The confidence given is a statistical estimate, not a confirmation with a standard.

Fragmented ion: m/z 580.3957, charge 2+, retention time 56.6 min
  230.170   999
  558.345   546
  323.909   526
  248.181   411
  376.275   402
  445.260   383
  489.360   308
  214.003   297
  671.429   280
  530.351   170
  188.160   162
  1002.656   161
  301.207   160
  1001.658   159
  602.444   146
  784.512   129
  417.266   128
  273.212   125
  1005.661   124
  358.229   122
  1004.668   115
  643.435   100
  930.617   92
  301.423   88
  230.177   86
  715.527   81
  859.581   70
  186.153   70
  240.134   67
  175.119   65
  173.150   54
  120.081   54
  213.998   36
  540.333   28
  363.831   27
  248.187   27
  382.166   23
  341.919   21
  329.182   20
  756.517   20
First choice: (+229.16)-AGSLILK(+229.16) (high)
Calculated mass: 1158.7742 Da
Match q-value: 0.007
Source protein: Calmodulin-regulated spectrin-associated protein 2 (Camsap2, Q8C1B1)
Residues: 84-90
Precursor neutral mass: 1158.777 Da
Ion assignments:
* 230.170 = intact tag
* 558.345 = b4
* 376.275 = y1
* 445.260 = b3
* 489.360 = y2
* 671.429 = b5
* 530.351 = a4
* 301.207 = b1
* 602.444 = y3
* 784.512 = b6
* 417.266 = a3
* 273.212 = a1
* 358.229 = b2
* 643.435 = a5
* 715.527 = y4
* 859.581 = y6
* 540.333 = b4-H2O
* 756.517 = a6

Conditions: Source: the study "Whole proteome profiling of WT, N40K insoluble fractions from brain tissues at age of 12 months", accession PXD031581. The sample analysed here came from Mus musculus. Sample conditions: run type: fraction series; material: hippocampus; time: 12 months of age; extract: RIPA-insoluble fraction (8 M urea, 2% SDS); tmt mix: wild type and N40K transgenic; fraction: 30. Digested with trypsin. For these measurements the instrument was Q Exactive HF and fragmentation was done by HCD.